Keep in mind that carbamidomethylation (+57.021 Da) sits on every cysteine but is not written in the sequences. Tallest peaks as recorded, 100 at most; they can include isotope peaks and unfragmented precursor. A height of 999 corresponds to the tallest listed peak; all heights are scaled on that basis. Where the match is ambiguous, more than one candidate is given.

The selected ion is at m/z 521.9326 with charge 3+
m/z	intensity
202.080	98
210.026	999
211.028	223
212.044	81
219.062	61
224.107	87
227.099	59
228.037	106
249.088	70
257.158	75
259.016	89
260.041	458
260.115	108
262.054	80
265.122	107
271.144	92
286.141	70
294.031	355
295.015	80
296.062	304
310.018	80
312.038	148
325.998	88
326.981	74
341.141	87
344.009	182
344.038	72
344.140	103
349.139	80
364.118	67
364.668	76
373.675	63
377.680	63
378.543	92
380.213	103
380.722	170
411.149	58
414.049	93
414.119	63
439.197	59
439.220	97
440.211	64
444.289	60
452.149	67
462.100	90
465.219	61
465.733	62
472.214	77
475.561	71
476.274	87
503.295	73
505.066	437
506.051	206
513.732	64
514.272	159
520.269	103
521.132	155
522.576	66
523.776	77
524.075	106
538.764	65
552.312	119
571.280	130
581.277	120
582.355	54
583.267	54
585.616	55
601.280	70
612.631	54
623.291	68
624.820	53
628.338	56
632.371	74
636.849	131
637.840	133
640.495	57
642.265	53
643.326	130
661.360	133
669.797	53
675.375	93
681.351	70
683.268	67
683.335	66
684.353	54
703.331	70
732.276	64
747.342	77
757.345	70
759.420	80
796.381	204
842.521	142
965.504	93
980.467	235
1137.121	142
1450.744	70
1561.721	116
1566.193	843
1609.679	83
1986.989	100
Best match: SNLAGQPAAAYTNTGK
Estimated probability: 0.90
Error: +4.5 ppm | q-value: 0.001 | Protein match: WD repeat-containing protein YMR102C (YMR102C, Q03177)
Peak annotations: 202.08 b2 | 440.21 y9-NH3^2 | 520.27 y5 | 571.28 b6 | 581.28 y12-NH3^2 | 683.34 y6

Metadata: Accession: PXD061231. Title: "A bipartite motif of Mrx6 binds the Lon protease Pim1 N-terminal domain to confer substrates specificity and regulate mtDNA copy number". Sample: Saccharomyces cerevisiae. Digestion was done with trypsin. Mass spectrometer used: impact II. Peaks come from MaxQuant's processed lists, in which most multiply charged fragments are given as 1+.